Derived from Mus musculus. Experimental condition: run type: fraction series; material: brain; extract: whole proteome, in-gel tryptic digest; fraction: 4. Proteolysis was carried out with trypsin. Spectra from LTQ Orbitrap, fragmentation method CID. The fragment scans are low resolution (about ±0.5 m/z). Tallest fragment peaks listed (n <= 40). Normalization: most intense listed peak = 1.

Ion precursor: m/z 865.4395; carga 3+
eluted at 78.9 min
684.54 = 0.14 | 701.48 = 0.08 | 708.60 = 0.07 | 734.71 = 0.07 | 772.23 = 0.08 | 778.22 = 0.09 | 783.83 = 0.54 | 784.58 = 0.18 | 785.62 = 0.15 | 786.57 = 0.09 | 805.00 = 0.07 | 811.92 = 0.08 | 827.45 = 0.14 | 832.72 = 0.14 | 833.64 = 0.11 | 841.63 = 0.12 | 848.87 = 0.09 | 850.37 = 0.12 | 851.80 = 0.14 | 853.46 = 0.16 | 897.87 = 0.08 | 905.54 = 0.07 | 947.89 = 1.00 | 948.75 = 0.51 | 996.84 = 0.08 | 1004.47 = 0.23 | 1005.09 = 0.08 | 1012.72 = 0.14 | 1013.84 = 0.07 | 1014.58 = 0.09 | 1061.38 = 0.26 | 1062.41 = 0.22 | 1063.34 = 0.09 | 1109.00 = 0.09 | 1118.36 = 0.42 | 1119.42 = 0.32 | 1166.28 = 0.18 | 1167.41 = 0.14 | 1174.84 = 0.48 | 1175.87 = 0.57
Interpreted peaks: 1012.72 is y9 | 811.92 is y14(2+) | 947.89 is y16(2+) +C[+71.0371]P | 1004.47 is y17(2+) +L | 1061.38 is y18(2+) +N | 1118.36 is y19(2+) +N | 1174.84 is y20(2+) +L | 783.83 is y20(3+) | 832.72 is y21(3+) +F | 701.48 is b6 | 734.71 is b12(2+) | 848.87 is b14(2+) +DN | 905.54 is b15(2+) +I | 1013.84 is y9 isotope
Assignment: VFLNNLC[+71.0371]PRPEIDNIFSEFGAK
Certainty: doubtful, 35%